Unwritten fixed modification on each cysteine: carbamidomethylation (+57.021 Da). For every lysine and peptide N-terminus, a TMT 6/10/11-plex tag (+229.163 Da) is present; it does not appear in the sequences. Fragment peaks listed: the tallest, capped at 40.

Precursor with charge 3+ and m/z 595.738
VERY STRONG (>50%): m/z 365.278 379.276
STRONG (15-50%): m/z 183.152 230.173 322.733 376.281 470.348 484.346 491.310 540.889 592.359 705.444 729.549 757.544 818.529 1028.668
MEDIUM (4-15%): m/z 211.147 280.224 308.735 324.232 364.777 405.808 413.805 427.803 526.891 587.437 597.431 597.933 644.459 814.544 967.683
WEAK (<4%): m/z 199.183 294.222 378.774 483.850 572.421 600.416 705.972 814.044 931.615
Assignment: KGIPILLTDK [99%]
Modified residues: only the fixed ones; Chemical formula: C75[13C]12H152N15[15N]3O20; Matched intensity: 72%; Protein: Ig domain protein group 2 domain protein (Dhaf_4476, B8FWI0); Protein's organism: Desulfitobacterium hafniense
Peak assignments: 183.152 is internal IP-CO | 211.147 is internal IP | 230.173 is cleaved tag | 294.222 is b1^2+ | 322.733 is b2^2+ | 324.232 is internal IPI | 376.281 is y1 | 379.276 is b3^2+ | 427.803 is b4^2+ | 484.346 is b5^2+ | 491.310 is y2 | 540.889 is b6^2+ | 587.437 is b1 | 592.359 is y3 | 597.431 is b7^2+ | 597.933 is b7^2+ iso1 | 644.459 is b2 | 705.444 is y4 | 729.549 is a3 | 757.544 is b3 | 818.529 is y5 | 931.615 is y6 | 967.683 is b5 | 1028.668 is y7

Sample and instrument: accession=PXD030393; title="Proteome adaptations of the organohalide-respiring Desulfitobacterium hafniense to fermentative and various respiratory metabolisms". The sample originates from Desulfitobacterium hafniense DCB-2. Sample details: strain: DCB-2; material: cells; extract: OFF-Gel peptide fraction; fraction: 11. The enzyme used for digestion was trypsin. Instrument = Orbitrap Fusion Lumos; fragmentation = HCD.